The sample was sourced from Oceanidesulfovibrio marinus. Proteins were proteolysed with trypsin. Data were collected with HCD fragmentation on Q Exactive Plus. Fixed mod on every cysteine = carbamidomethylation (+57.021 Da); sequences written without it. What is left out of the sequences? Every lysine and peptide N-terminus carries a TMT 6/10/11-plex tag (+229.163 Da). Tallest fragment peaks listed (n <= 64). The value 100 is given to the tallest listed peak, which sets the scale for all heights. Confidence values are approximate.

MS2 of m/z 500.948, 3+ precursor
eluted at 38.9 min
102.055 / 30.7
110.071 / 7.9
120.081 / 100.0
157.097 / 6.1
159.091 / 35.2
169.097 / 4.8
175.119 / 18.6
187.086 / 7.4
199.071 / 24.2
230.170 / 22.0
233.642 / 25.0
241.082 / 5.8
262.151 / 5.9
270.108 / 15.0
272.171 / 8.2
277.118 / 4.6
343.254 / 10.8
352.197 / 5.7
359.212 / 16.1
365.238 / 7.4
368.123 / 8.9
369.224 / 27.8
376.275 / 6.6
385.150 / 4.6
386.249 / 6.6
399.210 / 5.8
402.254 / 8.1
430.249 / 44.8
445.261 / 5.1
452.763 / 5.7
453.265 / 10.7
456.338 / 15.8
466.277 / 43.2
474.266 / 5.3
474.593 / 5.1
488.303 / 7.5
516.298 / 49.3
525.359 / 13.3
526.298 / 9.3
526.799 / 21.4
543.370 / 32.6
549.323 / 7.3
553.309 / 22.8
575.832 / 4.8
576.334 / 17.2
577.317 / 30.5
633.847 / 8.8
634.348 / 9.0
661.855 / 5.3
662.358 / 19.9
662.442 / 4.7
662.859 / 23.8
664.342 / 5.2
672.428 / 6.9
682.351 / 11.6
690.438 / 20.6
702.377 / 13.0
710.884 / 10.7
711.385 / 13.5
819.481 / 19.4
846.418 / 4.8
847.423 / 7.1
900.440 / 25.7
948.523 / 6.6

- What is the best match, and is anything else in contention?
  LISFEESPPPR
Match confidence: 0.99
Not ruled out: n/a

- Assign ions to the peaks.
  102.055	imm E
120.081	imm F
175.119	y1
230.170	tag ion
233.642	y4 2+
272.171	y2
343.254	b1
352.197	y3-NH3
369.224	y3
456.338	b2
466.277	y4
525.359	b3-H2O
543.370	b3
553.309	y5
662.442	a4
664.342	y6-H2O
672.428	b4-H2O
682.351	y6
690.438	b4
819.481	b5
948.523	b6